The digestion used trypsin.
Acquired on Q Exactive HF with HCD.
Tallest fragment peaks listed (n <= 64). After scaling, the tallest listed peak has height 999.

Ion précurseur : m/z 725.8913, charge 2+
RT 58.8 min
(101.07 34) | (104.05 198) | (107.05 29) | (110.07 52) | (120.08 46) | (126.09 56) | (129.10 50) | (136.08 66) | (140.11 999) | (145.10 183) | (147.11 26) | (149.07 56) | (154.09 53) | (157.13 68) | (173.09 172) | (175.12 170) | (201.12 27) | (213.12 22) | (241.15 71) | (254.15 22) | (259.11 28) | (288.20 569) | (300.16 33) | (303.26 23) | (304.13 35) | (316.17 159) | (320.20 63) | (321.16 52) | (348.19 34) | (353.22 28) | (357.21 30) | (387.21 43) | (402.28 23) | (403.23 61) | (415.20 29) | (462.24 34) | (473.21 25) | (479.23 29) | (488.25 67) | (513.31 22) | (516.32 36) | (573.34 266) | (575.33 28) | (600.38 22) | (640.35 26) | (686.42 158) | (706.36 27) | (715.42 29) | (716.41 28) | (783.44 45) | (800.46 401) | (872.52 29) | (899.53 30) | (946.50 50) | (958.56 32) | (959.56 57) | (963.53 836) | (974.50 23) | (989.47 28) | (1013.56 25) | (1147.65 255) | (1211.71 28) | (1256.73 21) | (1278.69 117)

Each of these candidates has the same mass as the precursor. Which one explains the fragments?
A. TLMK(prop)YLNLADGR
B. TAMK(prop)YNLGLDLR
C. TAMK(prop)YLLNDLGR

B fits best. Looking at matched b and y ions, we get 1 for A, 13 for B and 8 for C.

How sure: very likely, 90%
Fragment annotation: 104.05 is M immonium; 136.08 is Y immonium; 145.10 is a2; 173.09 is b2; 175.12 is y1; 288.20 is y2; 304.13 is b3; 316.17 is internal MK(prop); 320.20 is internal K(prop)Y-CO; 348.19 is internal K(prop)Y; 387.21 is internal AMK(prop); 403.23 is y3; 462.24 is internal K(prop)YN; 479.23 is internal MK(prop)Y; 488.25 is b4; 516.32 is y4; 573.34 is y5; 686.42 is y6; 783.44 is y7-NH3; 800.46 is y7; 946.50 is y8-NH3; 963.53 is y8; 1147.65 is y9; 1278.69 is y10